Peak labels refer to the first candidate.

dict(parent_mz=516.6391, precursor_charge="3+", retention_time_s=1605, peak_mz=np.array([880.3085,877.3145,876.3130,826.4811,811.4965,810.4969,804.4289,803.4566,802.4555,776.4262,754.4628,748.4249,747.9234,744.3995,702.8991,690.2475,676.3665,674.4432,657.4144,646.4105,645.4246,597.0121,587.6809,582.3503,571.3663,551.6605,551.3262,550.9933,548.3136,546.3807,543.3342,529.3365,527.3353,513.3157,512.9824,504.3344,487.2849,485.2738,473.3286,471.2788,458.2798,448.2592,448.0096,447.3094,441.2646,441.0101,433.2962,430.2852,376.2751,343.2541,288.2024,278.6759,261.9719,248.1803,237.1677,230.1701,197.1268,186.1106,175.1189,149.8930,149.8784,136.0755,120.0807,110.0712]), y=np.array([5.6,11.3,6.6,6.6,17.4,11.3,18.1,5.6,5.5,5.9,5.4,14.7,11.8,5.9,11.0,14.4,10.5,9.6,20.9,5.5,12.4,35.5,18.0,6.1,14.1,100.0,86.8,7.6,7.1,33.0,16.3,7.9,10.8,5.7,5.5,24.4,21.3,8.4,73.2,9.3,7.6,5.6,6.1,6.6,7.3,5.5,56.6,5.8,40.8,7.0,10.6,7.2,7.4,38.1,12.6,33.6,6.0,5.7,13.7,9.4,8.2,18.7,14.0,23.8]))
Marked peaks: y1 +K(tmt) = 376.2751, y2 +P = 473.3286, y2 2+ = 237.1677, b1 +(tmt)-I = 343.2541, b2 +W = 529.3365, b3 +M(ox) = 676.3665, b4 +Q = 804.4289, y3-NH3 = 527.3353, intact tag = 230.1701
Assignment: (tmt)-IWM(ox)QVTAPK(tmt) (almost certain)
Mass error: +0.5 ppm
Measured neutral mass: 1546.895 Da
Order taken from the database: V5-A7

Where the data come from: In terms of species, the sample is from Arabidopsis thaliana. Recorded for this sample: material: seedling. Protease used: trypsin. Instrument: Q Exactive (fragmentation by HCD).